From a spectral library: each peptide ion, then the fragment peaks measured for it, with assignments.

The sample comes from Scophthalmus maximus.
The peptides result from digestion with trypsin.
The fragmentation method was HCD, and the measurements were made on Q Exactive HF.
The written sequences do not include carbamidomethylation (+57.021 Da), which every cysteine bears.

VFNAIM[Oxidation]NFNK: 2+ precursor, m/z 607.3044
110.071 -- 10
120.081 -- 100 imm F
129.102 -- 33 y1-18
130.086 -- 4 y1-17
136.076 -- 16
143.118 -- 4
147.113 -- 12 y1
155.081 -- 4
157.097 -- 6
158.092 -- 8 internal-NA-28
159.092 -- 5
171.113 -- 3
175.119 -- 10
176.106 -- 3
180.102 -- 3
186.087 -- 8 internal-NA
199.181 -- 4
200.139 -- 3
201.123 -- 4
219.149 -- 97 a2
226.119 -- 4
228.135 -- 3
229.118 -- 3
244.129 -- 3 y2-17
247.144 -- 32 b2
250.120 -- 4
254.149 -- 3
261.157 -- 9 y2
262.085 -- 4 internal-M[Oxidation]N
262.118 -- 17 internal-FN
299.172 -- 4 internal-NAI
333.154 -- 9 internal-FNA
361.192 -- 18 b3
362.188 -- 3
401.221 -- 5
404.226 -- 3 a4
408.230 -- 5
409.154 -- 4 internal-M[Oxidation]NF
432.225 -- 10 b4
446.210 -- 3 internal-NAIM[Oxidation]
463.227 -- 3
470.267 -- 3
473.280 -- 3
490.241 -- 3
493.789 -- 3
505.221 -- 6
522.267 -- 17 y4
586.369 -- 3
589.306 -- 3
590.313 -- 4
593.280 -- 3
597.797 -- 3
598.310 -- 4
599.316 -- 14
605.304 -- 12 y5-64
652.276 -- 3 y5-17
653.299 -- 4
665.331 -- 3
669.303 -- 40 y5
679.314 -- 3
690.290 -- 3
701.393 -- 7
707.315 -- 4
718.395 -- 13
724.342 -- 4
735.379 -- 5
736.378 -- 6
737.398 -- 4
755.433 -- 3
772.427 -- 7
781.364 -- 15
782.383 -- 42 y6
789.430 -- 12 y7-64
794.492 -- 4
802.399 -- 3
826.360 -- 3
835.437 -- 4
853.424 -- 34 y7
858.486 -- 9
863.407 -- 5
886.435 -- 6
895.472 -- 3
896.460 -- 3
901.478 -- 9
902.466 -- 3
903.471 -- 33 y8-64
924.443 -- 5
932.376 -- 3
950.442 -- 9 y8-17
953.494 -- 3
964.492 -- 5
967.467 -- 68 y8
978.445 -- 5
1000.546 -- 5
1050.538 -- 6 y9-64
1097.502 -- 5 y9-17
1113.424 -- 9
1114.518 -- 13
1115.540 -- 6
1125.497 -- 3
Confidence in the match: confident, 99%

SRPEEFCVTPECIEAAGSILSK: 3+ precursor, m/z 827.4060
110.071 -- 6
120.081 -- 21 imm F
122.946 -- 5
129.102 -- 12 y1-18
130.087 -- 3 y1-17
133.043 -- 18 imm C(cam)
136.076 -- 14
147.113 -- 10 y1
152.747 -- 3
159.092 -- 4
169.133 -- 3
173.129 -- 4 internal-VT-28
175.119 -- 5
199.108 -- 10 internal-TP
201.123 -- 8 internal-VT
227.102 -- 20 internal-PE
234.145 -- 16 y2
244.138 -- 9 b2
246.127 -- 4 internal-CI-28
274.123 -- 3 internal-CI
296.125 -- 11
328.151 -- 4 internal-TPE
347.230 -- 12 y3
359.137 -- 7
373.676 -- 3 b6^2
382.190 -- 4
387.134 -- 22 internal-PEC
403.165 -- 4 internal-ECI
408.181 -- 7
409.212 -- 5
453.693 -- 18 b7^2
457.724 -- 7
470.239 -- 3 b4
500.217 -- 6 internal-PECI
503.227 -- 11 b8^2
508.236 -- 3
544.744 -- 4 b9-18^2
545.242 -- 5 b9-17^2
547.342 -- 4 y5
553.750 -- 45 b9^2
574.809 -- 4 y11^2
575.301 -- 3
599.280 -- 12 b5
601.258 -- 3
604.367 -- 32 y6
629.260 -- 10 internal-PECIE
642.340 -- 3
666.794 -- 3 b11^2
675.405 -- 29 y7
678.843 -- 6 y13-18^2
687.851 -- 65 y13^2
700.303 -- 5
701.311 -- 6
738.382 -- 12 y14^2
746.318 -- 6
746.438 -- 27 y8
747.324 -- 7
758.345 -- 3
771.341 -- 4
803.343 -- 3
815.371 -- 18
815.885 -- 3
817.911 -- 3
821.411 -- 4
857.470 -- 6 y9-18
868.390 -- 5
875.484 -- 56 y9
878.382 -- 3 a7
903.396 -- 3 b15^2
905.445 -- 3
906.376 -- 26 b7
908.388 -- 3
970.453 -- 3
977.449 -- 14 a8
988.571 -- 22 y10
990.562 -- 3
993.461 -- 3
1004.507 -- 3
1005.447 -- 42 b8
1010.477 -- 4
1028.470 -- 3
1062.477 -- 15
1078.506 -- 13 a9
1079.491 -- 7
1088.479 -- 19 b9-18
1106.493 -- 100 b9
1123.557 -- 3
1148.597 -- 23 y11
1200.632 -- 6
1277.649 -- 9 y12
1278.635 -- 5
1332.598 -- 13 b11
1333.579 -- 8
1356.677 -- 3 y13-18
1374.697 -- 61 y13
1376.675 -- 11
1401.621 -- 4
1475.746 -- 7 y14
1492.608 -- 6 b12
1493.626 -- 6
Confidence in the match: fairly confident, 90%

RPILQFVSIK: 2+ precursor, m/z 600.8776
110.071 -- 32
112.087 -- 7 imm R-17
120.081 -- 88 imm F
129.102 -- 67 y1-18
130.086 -- 54 y1-17
131.117 -- 11
133.043 -- 11
136.076 -- 22
143.118 -- 11
147.113 -- 100 y1
157.109 -- 18
159.091 -- 14
173.128 -- 13 internal-SI-28
175.119 -- 25
185.165 -- 26
186.124 -- 10
187.108 -- 8 internal-VS
195.088 -- 11
195.306 -- 6
197.127 -- 7
199.180 -- 18
200.140 -- 8
201.124 -- 19 internal-SI
204.134 -- 14
208.093 -- 7
213.158 -- 10
225.121 -- 8
225.969 -- 14
229.119 -- 10
233.165 -- 8
242.150 -- 10 internal-LQ
251.069 -- 9
260.197 -- 32 y2
275.176 -- 9
288.202 -- 6
305.199 -- 6
316.167 -- 9
317.187 -- 8
319.104 -- 5
325.150 -- 8
329.191 -- 5
331.688 -- 8
347.229 -- 46 y3
360.180 -- 7
378.232 -- 14 b6^2
426.246 -- 22
427.765 -- 14 b7^2
462.276 -- 20 b8-18^2
471.282 -- 22 b8^2
522.268 -- 10
522.817 -- 7
534.273 -- 8
541.287 -- 7
541.783 -- 7
548.284 -- 7
571.357 -- 9
577.278 -- 7
591.871 -- 13 p-18^2
592.367 -- 26 p-17^2
608.393 -- 38 b5
623.325 -- 12
637.238 -- 7
641.352 -- 6
668.830 -- 14
681.342 -- 11
706.322 -- 12
717.351 -- 16
734.392 -- 11
755.460 -- 39 b6
761.434 -- 9
809.919 -- 8
821.917 -- 8
826.531 -- 23 a7
828.401 -- 12
837.398 -- 11
845.407 -- 10
854.533 -- 35 b7
913.561 -- 12 a8
923.542 -- 38 b8-18
925.524 -- 9
941.560 -- 59 b8
969.476 -- 13
986.475 -- 17
1026.660 -- 31
1027.644 -- 21
1044.644 -- 14 y9
1054.642 -- 53 b9
1072.646 -- 10
1085.542 -- 7
Confidence in the match: confident, 99%